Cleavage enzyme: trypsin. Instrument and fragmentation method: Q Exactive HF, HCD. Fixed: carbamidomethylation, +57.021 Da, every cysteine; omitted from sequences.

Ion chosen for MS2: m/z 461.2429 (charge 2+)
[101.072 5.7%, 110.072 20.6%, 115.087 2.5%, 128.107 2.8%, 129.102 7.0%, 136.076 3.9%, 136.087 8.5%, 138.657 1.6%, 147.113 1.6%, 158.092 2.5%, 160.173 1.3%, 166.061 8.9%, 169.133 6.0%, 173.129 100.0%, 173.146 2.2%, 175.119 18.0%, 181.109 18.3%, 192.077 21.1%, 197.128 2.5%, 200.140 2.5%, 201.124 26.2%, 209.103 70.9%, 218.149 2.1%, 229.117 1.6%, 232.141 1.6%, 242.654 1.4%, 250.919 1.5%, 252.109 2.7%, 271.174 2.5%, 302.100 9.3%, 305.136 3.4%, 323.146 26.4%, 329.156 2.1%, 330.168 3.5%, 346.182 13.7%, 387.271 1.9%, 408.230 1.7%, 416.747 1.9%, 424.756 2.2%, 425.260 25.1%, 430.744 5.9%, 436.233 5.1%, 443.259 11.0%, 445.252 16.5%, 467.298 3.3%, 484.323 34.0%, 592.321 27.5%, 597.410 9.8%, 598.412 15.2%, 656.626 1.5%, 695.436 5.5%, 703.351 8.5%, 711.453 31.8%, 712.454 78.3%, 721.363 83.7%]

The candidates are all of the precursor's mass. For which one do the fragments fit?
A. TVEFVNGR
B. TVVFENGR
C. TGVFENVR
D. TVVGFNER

Choice A (TVEFVNGR). b and y ions with a match: 8 for A, 5 for B, 1 for C and 3 for D.

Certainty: 0.99
Fragment ions: 173.129: a2+; 721.363: y6+; 592.321: y5+; 201.124: b2+; 175.119: y1+; 445.252: y4+; 346.182: y3+; 703.351: y6-H2O+; 330.168: b3+; 158.092: y1-NH3+; 329.156: y3-NH3+; 232.141: y2+
Probable second peptide in the scan: AHNIPVLR, charge 2, m/z 460.28; its peaks: 209.103: b2+; 323.146: b3+; 387.271: y3+; 436.233: b4+; 484.323: y4+; 597.410: y5+; 711.453: y6+